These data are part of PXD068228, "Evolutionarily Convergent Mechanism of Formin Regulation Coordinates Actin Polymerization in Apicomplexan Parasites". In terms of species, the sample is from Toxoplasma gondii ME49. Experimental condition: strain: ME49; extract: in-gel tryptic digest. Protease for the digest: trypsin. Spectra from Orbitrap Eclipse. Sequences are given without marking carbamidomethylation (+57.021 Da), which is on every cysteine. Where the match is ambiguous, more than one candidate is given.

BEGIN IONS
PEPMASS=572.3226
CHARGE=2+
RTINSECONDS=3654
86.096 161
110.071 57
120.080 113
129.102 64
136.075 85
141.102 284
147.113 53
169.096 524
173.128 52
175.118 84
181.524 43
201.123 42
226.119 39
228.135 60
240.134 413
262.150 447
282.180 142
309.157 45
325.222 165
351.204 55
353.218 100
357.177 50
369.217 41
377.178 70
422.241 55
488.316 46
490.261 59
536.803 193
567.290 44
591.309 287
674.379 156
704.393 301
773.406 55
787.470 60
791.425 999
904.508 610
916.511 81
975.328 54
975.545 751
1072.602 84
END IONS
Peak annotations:
ion	m/z
y1	175.12
y2	262.15
y3	377.18
y4	490.26
y5	591.31
y6	704.39
y7	791.43
y8	904.51
y9	975.55
y10	1072.60
y10++	536.80
b2	169.10
b3	240.13
b4	353.22
b5-H2O	422.24
a2	141.10
a4	325.22
int LS-CO	173.13
int LS	201.12
int PAL	282.18
L/I immonium	86.10
Interpretation: APALSLTIDSR, 0.99
Elemental formula: C49H86N14O17 | Precursor error: +1.0 ppm | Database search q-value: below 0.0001 | Taxon: Toxoplasma gondii | Residues whose order the peaks leave open: none